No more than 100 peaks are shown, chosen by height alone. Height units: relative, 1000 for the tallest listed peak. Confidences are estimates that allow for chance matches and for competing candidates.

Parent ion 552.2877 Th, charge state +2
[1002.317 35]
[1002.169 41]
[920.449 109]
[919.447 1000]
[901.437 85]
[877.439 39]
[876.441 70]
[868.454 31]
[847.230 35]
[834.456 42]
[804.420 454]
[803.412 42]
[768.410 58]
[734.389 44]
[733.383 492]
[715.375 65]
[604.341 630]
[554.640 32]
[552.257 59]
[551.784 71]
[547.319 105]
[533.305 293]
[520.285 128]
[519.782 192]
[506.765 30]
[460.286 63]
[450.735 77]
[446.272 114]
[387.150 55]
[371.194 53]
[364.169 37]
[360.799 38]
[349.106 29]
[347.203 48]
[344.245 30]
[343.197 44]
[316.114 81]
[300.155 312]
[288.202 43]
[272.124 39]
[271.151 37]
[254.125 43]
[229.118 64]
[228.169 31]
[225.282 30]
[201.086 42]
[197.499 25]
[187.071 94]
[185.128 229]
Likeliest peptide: ALDAEASGTLR
Probability: 99%
Alternatives: none close
Explained intensity: 74%
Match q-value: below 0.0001
Source protein: DNA mismatch repair protein MutS (mutS, Q8KCC0)
Position in protein: 424-434
Taxon: Chlorobaculum tepidum
Neutral mass: 1102.561 Da
What each peak is:
185.128	b2
187.071	internal DA
201.086	internal AE
229.118	internal LD
272.124	internal AEA
288.202	y2
300.155	b3
316.114	internal DAE
343.197	a4
371.194	b4
387.150	internal DAEA
446.272	y4
533.305	y5
604.341	y6
715.375	y7-H2O
733.383	y7
734.389	y7 iso1
804.420	y8
901.437	y9-H2O
919.447	y9
920.449	y9 iso1

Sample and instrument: Species sampled: Chlorobaculum tepidum TLS. Recorded for this sample: material: whole cell lysate; time: 40 hours post incubation. Digestion enzyme: trypsin. Tandem mass spectra were obtained by HCD.